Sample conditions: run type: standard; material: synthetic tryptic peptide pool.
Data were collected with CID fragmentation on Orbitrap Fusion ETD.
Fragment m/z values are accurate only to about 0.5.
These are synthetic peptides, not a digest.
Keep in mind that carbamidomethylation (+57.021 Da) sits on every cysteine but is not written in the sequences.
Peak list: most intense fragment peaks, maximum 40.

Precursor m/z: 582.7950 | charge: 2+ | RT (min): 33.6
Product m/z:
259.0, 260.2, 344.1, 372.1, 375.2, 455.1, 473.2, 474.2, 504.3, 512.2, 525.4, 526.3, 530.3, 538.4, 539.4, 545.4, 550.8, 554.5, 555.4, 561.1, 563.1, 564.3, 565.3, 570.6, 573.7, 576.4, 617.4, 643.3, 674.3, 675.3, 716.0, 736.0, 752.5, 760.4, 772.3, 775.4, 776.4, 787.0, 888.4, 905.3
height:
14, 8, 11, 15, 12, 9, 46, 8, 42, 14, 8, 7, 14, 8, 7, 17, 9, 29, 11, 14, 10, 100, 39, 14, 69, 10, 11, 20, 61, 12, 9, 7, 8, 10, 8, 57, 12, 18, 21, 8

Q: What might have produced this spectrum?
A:
1) EM[Oxidation]ITGLEDLK | 0.99

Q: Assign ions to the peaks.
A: 260.2 is y2 +LK | 375.2 is y3 +D | 504.3 is y4 +E | 617.4 is y5 +L | 674.3 is y6 +G | 775.4 is y7 +T | 888.4 is y8 +I | 905.3 is b8 | 259.0 is b2-H2O | 372.1 is b3-H2O | 473.2 is b4-H2O | 530.3 is b5-H2O | 643.3 is b6-H2O | 772.3 is b7-H2O | 573.7 is precursor-H2O++ | 675.3 is y6 13C | 776.4 is y7 13C

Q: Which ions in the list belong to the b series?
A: b8.

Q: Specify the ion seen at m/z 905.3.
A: Ion b8 is the peak at m/z 905.3: the first 8 residues (EMITGLED), charge 1+.

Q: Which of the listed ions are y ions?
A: y2, y3, y4, y5, y6, y7 and y8.